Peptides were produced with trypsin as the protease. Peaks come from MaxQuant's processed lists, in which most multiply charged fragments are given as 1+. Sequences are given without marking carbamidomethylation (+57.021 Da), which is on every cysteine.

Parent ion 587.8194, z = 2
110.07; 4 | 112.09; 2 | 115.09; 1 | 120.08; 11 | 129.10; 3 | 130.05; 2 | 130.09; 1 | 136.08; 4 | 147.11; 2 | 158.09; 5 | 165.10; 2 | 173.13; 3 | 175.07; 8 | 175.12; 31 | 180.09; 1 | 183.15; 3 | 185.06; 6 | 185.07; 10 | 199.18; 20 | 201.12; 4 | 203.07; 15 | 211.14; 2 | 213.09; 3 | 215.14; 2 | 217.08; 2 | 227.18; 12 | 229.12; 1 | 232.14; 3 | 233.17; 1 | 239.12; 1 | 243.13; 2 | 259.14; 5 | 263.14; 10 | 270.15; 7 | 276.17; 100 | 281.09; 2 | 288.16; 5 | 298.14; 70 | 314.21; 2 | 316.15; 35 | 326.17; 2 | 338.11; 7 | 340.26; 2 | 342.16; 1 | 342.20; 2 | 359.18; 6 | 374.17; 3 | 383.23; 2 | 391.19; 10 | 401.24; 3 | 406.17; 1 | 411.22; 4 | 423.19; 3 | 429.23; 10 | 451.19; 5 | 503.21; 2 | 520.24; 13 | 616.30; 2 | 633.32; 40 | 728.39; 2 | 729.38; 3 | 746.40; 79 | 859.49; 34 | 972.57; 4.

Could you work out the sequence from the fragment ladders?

Charge 2+ and m/z 587.8194 put the neutral mass of the precursor at 1173.624 Da.

y-ion ladder, read starting at the C-terminus, from H2O plus a proton (19.018):
y1 175.12: +156.10 = R
y2 276.17: +101.05 = T
y3 391.19: +115.02 = D
y4 520.24: +129.05 = E
y5 633.32: +113.08 = L/I
y6 746.40: +113.08 = L/I
y7 859.49: +113.09 = L/I
y8 972.57: +113.08 = L/I
What is left from the last y ion to MH+: 202.06 = possibly A + M, or D + S (order not shown)

The b series is read from the N-terminus and starts from a proton (1.007):
b2 203.07: +202.06 = possibly A + M, or D + S (order not shown)
b3 316.15: +113.08 = L/I
b4 429.23: +113.08 = L/I

So far the sequence reads [gap 202.06]LLLLEDTR, with masses in place of the unread parts. I and L are not distinguished.

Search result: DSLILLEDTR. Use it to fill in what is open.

202.06 = DS (calculated 202.059)
Its calculated mass is 1173.624 Da, and the precursor gives 1173.624.

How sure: 99%
Peaks accounted for:
112.09,imm R-NH3
158.09,y1-NH3
173.13,internal-SL-CO
175.07,a2
175.12,y1
185.06,b2-H2O
199.18,internal-LI-CO
201.12,internal-SL
203.07,b2
215.14,internal-LE-CO
217.08,internal-DT
227.18,internal-LI
243.13,internal-LE
259.14,y2-NH3
276.17,y2
288.16,a3
298.14,b3-H2O
314.21,internal-SLI
316.15,b3
340.26,internal-LIL
374.17,y3-NH3
391.19,y3
401.24,a4
411.22,b4-H2O
429.23,b4
503.21,y4-NH3
520.24,y4
616.30,y5-NH3
633.32,y5
728.39,y6-H2O
729.38,y6-NH3
746.40,y6
859.49,y7
972.57,y8